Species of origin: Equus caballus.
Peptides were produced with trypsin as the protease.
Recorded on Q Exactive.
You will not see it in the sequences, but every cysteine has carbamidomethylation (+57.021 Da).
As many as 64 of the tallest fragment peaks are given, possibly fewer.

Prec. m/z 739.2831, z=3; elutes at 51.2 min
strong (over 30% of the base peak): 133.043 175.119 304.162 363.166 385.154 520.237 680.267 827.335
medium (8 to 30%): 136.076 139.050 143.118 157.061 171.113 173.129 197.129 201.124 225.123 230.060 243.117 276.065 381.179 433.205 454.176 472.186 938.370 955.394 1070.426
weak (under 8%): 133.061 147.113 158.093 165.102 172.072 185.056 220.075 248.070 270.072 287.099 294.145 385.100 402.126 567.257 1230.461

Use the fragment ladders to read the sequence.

The 3+ precursor ion, m/z 739.2831, has neutral mass 2214.827 Da.

Reading from the C-terminal end, the y series starts at water plus a proton (19.018):
y1 175.119: +156.101 = R
y2 304.162: +129.043 = E
y3 433.205: +129.043 = E
y4 520.237: +87.032 = S
y5 680.267: +160.030 = C(+57.02)
y6 827.335: +147.068 = F
y7 955.394: +128.059 = Q
y8 1070.426: +115.032 = D
y9 1230.461: +160.035 = C(+57.02)
Whole peptide (MH+) minus the last y ion: 985.37 = a gap that this step does not resolve

b fragments, read from the N-terminus, starting with one proton (1.007):
b(n) 225.123: +224.116 = a gap that this step does not resolve
b(n) 385.154: +160.031 = C(+57.02)
b(n) 472.186: +87.032 = S

Across the two ladders, b 472.186 to the complement of y 1230.461: 514.20 = a gap that this step does not resolve

What the steps support is [224.116]CS[514.20]CDQFCSEER; they leave the rest open.

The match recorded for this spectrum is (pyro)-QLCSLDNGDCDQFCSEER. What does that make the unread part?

224.116 Da is (pyro)-QL, whose residues add up to 224.116.
514.20 Da is LDNGD, whose residues add up to 514.202.
Calculated mass 2214.825 Da; observed 2214.827 Da.

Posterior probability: 99%
Explained peaks: 175.12 is y1, 304.16 is y2, 433.21 is y3, 520.24 is y4, 680.27 is y5, 827.34 is y6, 955.39 is y7, 1070.43 is y8, 1230.46 is y9, 225.12 is b2, 385.15 is b3, 472.19 is b4, 158.09 is y1-NH3, 938.37 is y7-NH3, 454.18 is b4-H2O, 567.26 is b5-H2O, 197.13 is a2, 172.07 is internal-NG, 173.13 is internal-SL-CO, 201.12 is internal-SL, 220.08 is internal-CS-CO, 230.06 is internal-CS-H2O, 248.07 is internal-CS, 276.07 is internal-DC, 287.10 is internal-DNG, 402.13 is internal-DNGD, 133.04 is imm C(cam)